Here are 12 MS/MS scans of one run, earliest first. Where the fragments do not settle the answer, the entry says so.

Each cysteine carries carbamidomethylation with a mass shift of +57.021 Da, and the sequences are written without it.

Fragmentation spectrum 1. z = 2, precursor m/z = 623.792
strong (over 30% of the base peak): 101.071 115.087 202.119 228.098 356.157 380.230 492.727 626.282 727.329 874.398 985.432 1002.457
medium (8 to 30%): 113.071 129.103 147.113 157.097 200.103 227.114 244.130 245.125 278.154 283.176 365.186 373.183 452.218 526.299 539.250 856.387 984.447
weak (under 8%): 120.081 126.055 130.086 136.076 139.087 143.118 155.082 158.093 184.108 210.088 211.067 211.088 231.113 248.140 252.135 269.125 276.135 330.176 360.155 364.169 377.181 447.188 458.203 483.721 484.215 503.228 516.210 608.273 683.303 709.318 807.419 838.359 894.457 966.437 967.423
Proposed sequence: SR(cit)QFTSSSSMK, high
Explained intensity: 70%
Residues the ladder does not order: S1-R2
Ions assigned: y8 = 874.398 | y7 = 727.329 | y9 = 1002.457 | y9-NH3 = 985.432 | y6 = 626.282 | b2-NH3 = 228.098 | b3-NH3 = 356.157 | y9-H2O++ = 492.727 | Q immonium = 101.071 | b2 = 245.125 | y5 = 539.250 | b2-H2O = 227.114 | y4 = 452.218 | y1-H2O = 129.103 | y1 = 147.113 | y9-H2O = 984.447 | y3 = 365.186 | y8-H2O = 856.387 | b3 = 373.183 | y2 = 278.154 | internal-QF-CO = 248.140 | y1-NH3 = 130.086 | internal-QF = 276.135 | y7-H2O = 709.318 | y7++ = 364.169 | internal-QFT = 377.181 | b4-NH3 = 503.228 | F immonium = 120.081 | y6-H2O = 608.273

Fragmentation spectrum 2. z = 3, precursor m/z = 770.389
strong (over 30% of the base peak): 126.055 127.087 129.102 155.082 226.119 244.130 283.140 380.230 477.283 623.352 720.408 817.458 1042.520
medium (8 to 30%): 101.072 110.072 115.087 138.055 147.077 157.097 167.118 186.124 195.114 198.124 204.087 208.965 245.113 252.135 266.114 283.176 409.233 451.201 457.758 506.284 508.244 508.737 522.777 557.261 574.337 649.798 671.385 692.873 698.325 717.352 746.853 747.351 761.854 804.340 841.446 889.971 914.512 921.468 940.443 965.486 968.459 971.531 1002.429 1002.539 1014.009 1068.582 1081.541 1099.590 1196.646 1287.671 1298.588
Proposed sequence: PQGPPQQ(deam)GGHQQGPPPPPPGKPQ, very low; PQGPPQ(deam)QGGHQQGPPPPPPGKPQ, very low; PQGPPQQGGHQ(deam)QGPPPPPPGKPQ, very low
Same sequence; the site is what is uncertain.
Ions assigned for the leading candidate: y2 = 244.130 | b2 = 226.119 | internal-GP = 155.082 | y8 = 817.458 | internal-GP-CO = 127.087 | internal-PPGK = 380.230 | y7 = 720.408 | internal-PPPGK = 477.283 | y21++ = 1042.520 | y6 = 623.352 | b3 = 283.140 | internal-PGK = 283.176 | b14++ = 698.325 | y9 = 914.512 | internal-PPPPGK = 574.337 | y12 = 1196.646 | b13++ = 649.798 | y10++ = 506.284 | internal-PP = 195.114 | internal-GPP = 252.135 | H immonium = 110.072 | y9++ = 457.758 | y1 = 147.077 | b13 = 1298.588 | y8++ = 409.233 | a2 = 198.124 | b11++ = 557.261 | Q immonium = 101.072 | internal-PP-CO = 167.118 | y20++ = 1014.009 | b15++ iso1 = 747.351 | b3-NH3 = 266.114 | y19++ = 965.486 | internal-GK = 186.124 | y11 = 1068.582 | b15++ = 746.853

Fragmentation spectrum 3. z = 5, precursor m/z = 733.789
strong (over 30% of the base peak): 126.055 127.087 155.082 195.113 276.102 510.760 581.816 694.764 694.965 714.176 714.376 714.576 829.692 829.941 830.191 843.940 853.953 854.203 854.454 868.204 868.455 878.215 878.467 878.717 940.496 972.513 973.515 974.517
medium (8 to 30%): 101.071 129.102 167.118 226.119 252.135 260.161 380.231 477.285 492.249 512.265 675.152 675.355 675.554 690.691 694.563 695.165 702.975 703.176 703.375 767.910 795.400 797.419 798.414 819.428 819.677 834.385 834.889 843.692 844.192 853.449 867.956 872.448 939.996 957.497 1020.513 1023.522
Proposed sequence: GPPPPPGKPQGPPPQGGNKPQGPPPPGKPQGPPAQGGSK isolated at M+1, very low; GPPPPPGKPQGPPPQGGN(deam)KPQGPPPPGKPQGPPAQGGSK, very low; GPPPPPGKPQGPPPQ(deam)GGNKPQGPPPPGKPQGPPAQGGSK, very low; GPPPPPGKPQ(deam)GPPPQGGNKPQGPPPPGKPQGPPAQGGSK, very low
Ions assigned for the leading candidate: a2 = 127.087 | b2 = 155.082 | y20++ iso1 = 940.496 | y11 = 1023.522 | y11++ = 512.265 | y1-H2O = 129.102 | b3 = 252.135 | y20++ = 939.996 | y9 = 798.414 | Q immonium = 101.071 | b26+++ = 819.428

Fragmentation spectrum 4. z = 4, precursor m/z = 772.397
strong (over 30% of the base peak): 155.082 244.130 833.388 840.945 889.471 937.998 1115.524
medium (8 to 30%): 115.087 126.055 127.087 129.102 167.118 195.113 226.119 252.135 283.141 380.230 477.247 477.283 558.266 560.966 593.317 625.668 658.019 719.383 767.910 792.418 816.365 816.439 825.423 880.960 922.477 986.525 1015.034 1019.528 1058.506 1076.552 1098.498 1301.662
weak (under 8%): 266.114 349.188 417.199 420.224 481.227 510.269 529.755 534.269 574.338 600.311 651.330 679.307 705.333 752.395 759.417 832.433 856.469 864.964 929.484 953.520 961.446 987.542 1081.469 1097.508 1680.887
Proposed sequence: PQGPPPQGGNQPQGPPPPPGKPQGPPPQGGNK, fairly high
Explained intensity: 16%
Residues the ladder does not order: P1-Q2, P6-Q11, P12-K21, P22-P25, Q28-K32
Ions assigned: y2-NH3 = 244.130 | b2 = 226.119 | y21++ = 1015.034 | b3 = 283.141 | b11 = 1058.506 | y5++ = 252.135 | b5 = 477.247 | y11 = 1076.552 | y1-H2O = 129.102 | y6 = 600.311 | b3-NH3 = 266.114 | y7++ = 349.188

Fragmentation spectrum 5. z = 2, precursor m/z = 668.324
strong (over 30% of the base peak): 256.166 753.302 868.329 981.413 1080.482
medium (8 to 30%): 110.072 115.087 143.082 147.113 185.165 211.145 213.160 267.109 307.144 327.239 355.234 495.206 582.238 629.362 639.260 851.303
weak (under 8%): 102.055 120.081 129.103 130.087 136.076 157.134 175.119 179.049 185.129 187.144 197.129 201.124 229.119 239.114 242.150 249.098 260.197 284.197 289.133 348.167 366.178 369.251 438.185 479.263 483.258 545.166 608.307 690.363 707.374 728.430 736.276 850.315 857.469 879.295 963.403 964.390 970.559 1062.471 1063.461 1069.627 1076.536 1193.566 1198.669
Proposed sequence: (carb)-VLVIDNGSGMCK, high
Explained intensity: 78%
Residues the ladder does not order: none
Ions assigned: y9 = 981.413 | b2 = 256.166 | y8 = 868.329 | y7 = 753.302 | y10 = 1080.482 | internal-LV-CO = 185.165 | y2 = 307.144 | b3 = 355.234 | y6 = 639.260 | b1 = 143.082 | a3 = 327.239 | y4 = 495.206 | internal-LV = 213.160 | y5 = 582.238 | y8-NH3 = 851.303 | y1 = 147.113 | a1 = 115.087 | y9-NH3 = 964.390 | y1-H2O = 129.103 | y3 = 438.185 | y9-H2O = 963.403 | y7-NH3 = 736.276 | y1-NH3 = 130.087 | y11 = 1193.566 | y2-H2O = 289.133 | y8-H2O = 850.315 | y10-NH3 = 1063.461 | internal-ID-CO = 201.124 | y10-H2O = 1062.471 | internal-ID = 229.119

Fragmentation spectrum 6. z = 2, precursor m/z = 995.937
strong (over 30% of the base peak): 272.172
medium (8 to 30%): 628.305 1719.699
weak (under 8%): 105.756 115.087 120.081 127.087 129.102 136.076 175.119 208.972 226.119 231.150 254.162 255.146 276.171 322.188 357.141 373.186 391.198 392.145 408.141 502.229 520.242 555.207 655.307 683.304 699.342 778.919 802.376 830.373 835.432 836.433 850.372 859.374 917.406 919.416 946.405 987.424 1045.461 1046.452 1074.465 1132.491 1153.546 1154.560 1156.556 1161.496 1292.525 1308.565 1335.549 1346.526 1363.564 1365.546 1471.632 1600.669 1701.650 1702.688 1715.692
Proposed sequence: KFDEYFSQSCAPGSDPR, high
Explained intensity: 83%
Residues the ladder does not order: K1-F2, P12-D15
Ions assigned: y2 = 272.172 | b15 = 1719.699 | y6 = 628.305 | y1 = 175.119 | y11 = 1161.496 | y12 = 1308.565 | b11 = 1363.564 | y9 = 946.405 | b6 = 830.373 | b3 = 391.198 | y13 = 1471.632 | y7 = 699.342 | y10 = 1074.465 | y2-NH3 = 255.146 | b8 = 1045.461 | y8 = 859.374 | b5 = 683.304 | b10 = 1292.525 | a6 = 802.376 | a5 = 655.307 | parent-NH3++ = 987.424 | y14 = 1600.669 | internal-APG = 226.119 | b9 = 1132.491 | b7 = 917.406 | y2-H2O = 254.162 | F immonium = 120.081 | y15 = 1715.692 | internal-DEY = 408.141 | b4 = 520.242 | b4-H2O = 502.229 | internal-FDEY = 555.207 | b2 = 276.171 | internal-FDE = 392.145 | internal-PGSD = 357.141 | b11-NH3 = 1346.526 | Y immonium = 136.076 | b3-H2O = 373.186

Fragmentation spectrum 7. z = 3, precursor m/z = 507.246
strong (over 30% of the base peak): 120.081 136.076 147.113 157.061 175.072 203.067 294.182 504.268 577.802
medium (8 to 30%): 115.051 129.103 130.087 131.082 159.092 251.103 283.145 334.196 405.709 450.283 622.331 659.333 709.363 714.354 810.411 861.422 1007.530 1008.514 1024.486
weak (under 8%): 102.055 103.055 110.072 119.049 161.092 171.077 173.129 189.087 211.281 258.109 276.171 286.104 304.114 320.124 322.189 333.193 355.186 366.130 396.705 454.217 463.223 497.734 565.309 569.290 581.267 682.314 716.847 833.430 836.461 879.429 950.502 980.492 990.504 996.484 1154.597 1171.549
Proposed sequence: SDYFGNGRVTEFK, high
Explained intensity: 53%
Residues the ladder does not order: G7-E11
Ions assigned: Y immonium = 136.076 | F immonium = 120.081 | b2 = 203.067 | y10++ = 577.802 | y2 = 294.182 | a2 = 175.072 | y1 = 147.113 | y9++ = 504.268 | y1-H2O = 129.103 | y9 = 1007.530 | y11++ = 659.333 | y1-NH3 = 130.087 | y10 = 1154.597 | b3 = 366.130 | y9-NH3 = 990.504 | y12++ = 716.847 | E immonium = 102.055 | y2-H2O = 276.171 | y7 = 836.461 | y8 = 950.502 | y10-NH3++ = 569.290

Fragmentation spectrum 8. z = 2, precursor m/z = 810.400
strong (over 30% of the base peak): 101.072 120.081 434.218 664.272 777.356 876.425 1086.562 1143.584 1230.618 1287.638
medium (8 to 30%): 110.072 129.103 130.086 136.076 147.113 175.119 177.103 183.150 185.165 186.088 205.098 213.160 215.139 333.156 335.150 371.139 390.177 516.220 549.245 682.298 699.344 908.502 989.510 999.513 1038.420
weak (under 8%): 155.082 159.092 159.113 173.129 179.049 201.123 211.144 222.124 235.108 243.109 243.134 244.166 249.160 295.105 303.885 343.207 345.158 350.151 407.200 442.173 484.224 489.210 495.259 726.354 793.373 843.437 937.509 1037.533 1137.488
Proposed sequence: FGQGSGPIVLDDVRC, high
Explained intensity: 76%
Residues the ladder does not order: F1-G2
Ions assigned: y9 = 1086.562 | y6 = 777.356 | y10 = 1143.584 | y7 = 876.425 | y12 = 1287.638 | y3 = 434.218 | F immonium = 120.081 | y11 = 1230.618 | y5 = 664.272 | Q immonium = 101.072 | y4 = 549.245 | b3 = 333.156 | internal-IV = 213.160 | y8 = 989.510 | b2 = 205.098 | b6-H2O = 516.220 | internal-IV-CO = 185.165 | internal-PI-CO = 183.150 | y2 = 335.150 | internal-GQ = 186.088 | y13-H2O++ = 699.344 | b4 = 390.177 | a2 = 177.103 | internal-GQG = 243.109 | y8++ = 495.259 | internal-GP = 155.082 | b8-H2O = 726.354 | internal-PI = 211.144 | b9 = 843.437 | y1 = 179.049

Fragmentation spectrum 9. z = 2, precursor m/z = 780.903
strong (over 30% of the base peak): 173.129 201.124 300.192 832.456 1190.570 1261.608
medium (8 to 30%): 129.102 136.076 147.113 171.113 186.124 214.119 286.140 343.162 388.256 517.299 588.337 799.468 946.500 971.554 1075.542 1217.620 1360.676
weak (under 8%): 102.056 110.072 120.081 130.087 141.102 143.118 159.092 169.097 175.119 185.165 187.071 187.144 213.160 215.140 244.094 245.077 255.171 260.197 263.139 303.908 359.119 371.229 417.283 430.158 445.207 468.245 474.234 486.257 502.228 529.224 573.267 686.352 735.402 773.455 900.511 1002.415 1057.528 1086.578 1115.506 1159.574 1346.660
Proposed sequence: SLVADENPFAQ(deam)GALK, high
Explained intensity: 78%
Residues the ladder does not order: S1-L2, G12-A13
Ions assigned: b2 = 201.124 | y8 = 832.456 | y12 = 1261.608 | a2 = 173.129 | y11 = 1190.570 | b3 = 300.192 | y9 = 946.500 | y10 = 1075.542 | y4 = 388.256 | y5 = 517.299 | y13 = 1360.676 | y6 = 588.337 | internal-VA = 171.113 | internal-VAD = 286.140 | y1 = 147.113 | y1-H2O = 129.102 | internal-PFAQ(deam)GA = 573.267 | F immonium = 120.081 | y7 = 735.402 | b4 = 371.229 | y1-NH3 = 130.087 | y2 = 260.197 | internal-VA-CO = 143.118 | internal-DEN = 359.119 | internal-PFAQ(deam) = 445.207 | internal-AD = 187.071 | internal-DE = 245.077 | y10-H2O = 1057.528 | internal-ADEN = 430.158 | b5-H2O = 468.245 | b5 = 486.257 | internal-LV = 213.160 | internal-LV-CO = 185.165 | internal-EN = 244.094 | E immonium = 102.056 | internal-PFAQ(deam)G = 502.228

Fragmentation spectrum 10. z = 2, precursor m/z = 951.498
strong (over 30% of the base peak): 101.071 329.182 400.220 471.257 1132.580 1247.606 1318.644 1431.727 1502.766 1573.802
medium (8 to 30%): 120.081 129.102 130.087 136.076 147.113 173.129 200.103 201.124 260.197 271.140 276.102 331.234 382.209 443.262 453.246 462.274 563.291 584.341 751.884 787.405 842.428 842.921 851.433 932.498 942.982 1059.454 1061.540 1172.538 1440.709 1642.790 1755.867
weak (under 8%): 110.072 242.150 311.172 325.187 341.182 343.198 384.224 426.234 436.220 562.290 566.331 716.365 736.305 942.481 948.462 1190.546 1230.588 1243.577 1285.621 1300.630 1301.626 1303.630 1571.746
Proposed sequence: SLQAAIADAEQRGEMALK, high
Explained intensity: 85%
Residues the ladder does not order: S1-L2, Q11-E14
Ions assigned: y12 = 1318.644 | y13 = 1431.727 | y10 = 1132.580 | b5 = 471.257 | y11 = 1247.606 | y14 = 1502.766 | b4 = 400.220 | b3 = 329.182 | y15 = 1573.802 | Q immonium = 101.071 | a2 = 173.129 | y16++ = 851.433 | b2 = 201.124 | y1 = 147.113 | b5-H2O = 453.246 | y2 = 260.197 | y8 = 932.498 | b6 = 584.341 | y1-H2O = 129.102 | y16-NH3++ = 842.921 | b14 = 1440.709 | y9 = 1061.540 | y15++ = 787.405 | internal-QA = 200.103 | b16 = 1642.790 | y4 = 462.274 | y3 = 331.234 | b4-H2O = 382.209 | internal-QAA = 271.140 | y14++ = 751.884 | y1-NH3 = 130.087 | parent-NH3++ = 942.982 | b17 = 1755.867 | a5 = 443.262 | y16-H2O++ = 842.428 | b15 = 1571.746 | y13++ = 716.365 | y12-NH3 = 1301.626 | y12-H2O = 1300.630 | internal-LQ = 242.150 | b6-H2O = 566.331 | internal-LQAA = 384.224 | b3-H2O = 311.172 | parent-H2O++ = 942.481 | y11-NH3 = 1230.588

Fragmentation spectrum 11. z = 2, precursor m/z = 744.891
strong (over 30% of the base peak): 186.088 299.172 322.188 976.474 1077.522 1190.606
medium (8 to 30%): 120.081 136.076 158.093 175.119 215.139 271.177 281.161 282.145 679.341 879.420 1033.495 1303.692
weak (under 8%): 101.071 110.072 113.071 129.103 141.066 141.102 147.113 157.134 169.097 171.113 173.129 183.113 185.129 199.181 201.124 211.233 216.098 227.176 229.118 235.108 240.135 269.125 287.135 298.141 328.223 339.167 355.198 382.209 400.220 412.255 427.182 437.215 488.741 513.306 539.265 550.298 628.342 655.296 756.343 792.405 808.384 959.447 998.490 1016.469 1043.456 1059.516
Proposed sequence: NALITPAEELDFR, high
Explained intensity: 84%
Residues the ladder does not order: N1-A2
Ions assigned: y8 = 976.474 | b3 = 299.172 | y9 = 1077.522 | y2 = 322.188 | y10 = 1190.606 | b2 = 186.088 | a2 = 158.093 | a3 = 271.177 | y1 = 175.119 | b3-NH3 = 282.145 | F immonium = 120.081 | b3-H2O = 281.161 | y5 = 679.341 | y7 = 879.420 | internal-IT = 215.139 | y11 = 1303.692 | b4 = 412.255 | y8++ = 488.741 | internal-LD-CO = 201.124 | internal-LI-CO = 199.181 | internal-LI = 227.176 | internal-LIT = 328.223 | y9-H2O = 1059.516 | y6 = 808.384 | internal-LD = 229.118 | y4 = 550.298 | b5 = 513.306 | internal-PAEELD = 655.296 | y8-NH3 = 959.447 | internal-PAE = 298.141 | internal-PA = 169.097 | y9++ = 539.265 | internal-AL = 185.129 | internal-PA-CO = 141.102 | internal-PAEE = 427.182 | internal-AL-CO = 157.134 | y3 = 437.215

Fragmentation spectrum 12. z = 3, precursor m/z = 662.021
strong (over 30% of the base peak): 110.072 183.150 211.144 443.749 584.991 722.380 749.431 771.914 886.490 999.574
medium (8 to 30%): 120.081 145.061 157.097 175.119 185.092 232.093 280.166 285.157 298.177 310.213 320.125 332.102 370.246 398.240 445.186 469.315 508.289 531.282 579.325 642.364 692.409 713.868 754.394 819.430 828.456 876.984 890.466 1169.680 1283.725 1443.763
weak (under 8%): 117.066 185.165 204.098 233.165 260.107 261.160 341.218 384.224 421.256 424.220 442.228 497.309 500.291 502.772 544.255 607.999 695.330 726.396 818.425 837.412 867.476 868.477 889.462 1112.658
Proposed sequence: SGSPLVCNGLIHGIASFVR, high
Explained intensity: 87%
Residues the ladder does not order: S1-G2, F17-V18
Ions assigned: y8 = 886.490 | y7 = 749.431 | y14++ = 771.914 | y13++ = 722.380 | internal-PL-CO = 183.150 | internal-PL = 211.144 | y9 = 999.574 | y16+++ = 584.991 | y8++ = 443.749 | H immonium = 110.072 | y5 = 579.325 | y15++ = 828.456 | b2 = 145.061 | F immonium = 120.081 | y16++ = 876.984 | internal-NGLI = 398.240 | internal-SPL-H2O = 280.166 | y1 = 175.119 | b3 = 232.093 | y13-NH3++ = 713.868 | y6 = 692.409 | internal-CNGL = 445.186 | internal-CNG = 332.102 | y12++ = 642.364 | y11 = 1169.680 | y12 = 1283.725 | internal-NGL = 285.157 | y4 = 508.289 | y13 = 1443.763 | internal-SPL = 298.177 | internal-SP = 185.092 | internal-PLV = 310.213 | internal-SP-CO = 157.097 | y8-H2O = 868.477 | y9++ = 500.291 | b5 = 442.228 | a3 = 204.098 | y3 = 421.256 | b5-H2O = 424.220 | internal-VC = 260.107 | y10 = 1112.658 | a2 = 117.066

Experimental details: Source species: Homo sapiens. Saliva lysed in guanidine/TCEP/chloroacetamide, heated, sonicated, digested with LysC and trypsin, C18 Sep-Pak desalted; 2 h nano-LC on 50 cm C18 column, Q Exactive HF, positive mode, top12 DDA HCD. Experimental condition: material: stimulated saliva; extract: LysC and trypsin digest; method: nano-LC C18 reversed phase, Q Exactive HF, top12 DDA HCD. Fragmentation by HCD.